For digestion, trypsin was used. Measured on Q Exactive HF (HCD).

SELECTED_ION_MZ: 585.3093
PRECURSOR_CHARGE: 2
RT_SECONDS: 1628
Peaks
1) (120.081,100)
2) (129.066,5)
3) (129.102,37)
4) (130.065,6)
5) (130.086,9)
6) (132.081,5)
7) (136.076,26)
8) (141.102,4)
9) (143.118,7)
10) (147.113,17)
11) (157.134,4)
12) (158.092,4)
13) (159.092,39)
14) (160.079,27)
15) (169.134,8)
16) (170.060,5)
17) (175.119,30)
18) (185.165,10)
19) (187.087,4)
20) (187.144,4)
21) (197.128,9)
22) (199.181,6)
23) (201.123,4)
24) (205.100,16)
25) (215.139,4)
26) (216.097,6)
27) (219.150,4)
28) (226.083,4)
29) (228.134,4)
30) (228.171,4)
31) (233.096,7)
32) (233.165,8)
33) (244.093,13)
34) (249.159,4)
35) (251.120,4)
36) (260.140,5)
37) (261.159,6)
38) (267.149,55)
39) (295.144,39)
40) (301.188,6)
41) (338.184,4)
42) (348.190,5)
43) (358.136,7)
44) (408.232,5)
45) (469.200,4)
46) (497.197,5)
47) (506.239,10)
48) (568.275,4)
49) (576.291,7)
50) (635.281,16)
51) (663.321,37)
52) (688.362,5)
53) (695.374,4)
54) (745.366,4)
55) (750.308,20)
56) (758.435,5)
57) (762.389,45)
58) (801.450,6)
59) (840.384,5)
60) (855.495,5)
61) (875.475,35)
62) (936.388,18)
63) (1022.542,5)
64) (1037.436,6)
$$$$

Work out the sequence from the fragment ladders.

With a charge of 2+, the precursor at m/z 585.3093 amounts to 1168.604 Da as a neutral molecule.

Series: y; read from: C-terminus; start: water plus a proton (19.018):
y1 175.119: +156.101 = R
y2 338.184: +163.065 = Y
y4 576.291: +238.107 = a gap that may be H + T (this step gives no order)
y5 663.321: +87.030 = S
y6 762.389: +99.068 = V
y7 875.475: +113.086 = L/I
y8 1022.542: +147.067 = F
Final y -> MH+: 147.07 = F

b series read N-terminus first; origin at a proton (1.007):
b2 295.144: +294.137 = perhaps F + F
b3 408.232: +113.088 = L/I
b? 695.374: +287.142 = a gap that may be M + R, or T + W (this step gives no order)
MH+ minus water minus the last b ion: 456.23 = residues not identified by this step

From b 695.374, y 576.291 and the neutral mass: 101.05 = T
From b 695.374, y 338.184 and the neutral mass: 137.06 = H

The peptide in the match is FFIVSTHYR, at 1168.603 Da by calculation. Telling L from I takes more than these masses.

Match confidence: 0.99
Explained peaks:
120.081: imm(F)
267.149: a2+
762.389: y6+
295.144: b2+
663.321: y5+
875.475: y7+
175.119: y1+
136.076: imm(Y)
233.165: int. FI-CO
576.291: y4+
261.159: int. FI
1022.542: y8+
408.232: b3+
695.374: b6+
338.184: y2+
158.092: y1-NH3+
745.366: y6-NH3+
Likely interfering peptide: MTWDEAMER/2 at m/z 584.74, with b2+ 233.096, y4+ 506.239, y5+ 635.281, y6+ 750.308, y7+ 936.388, y8+ 1037.436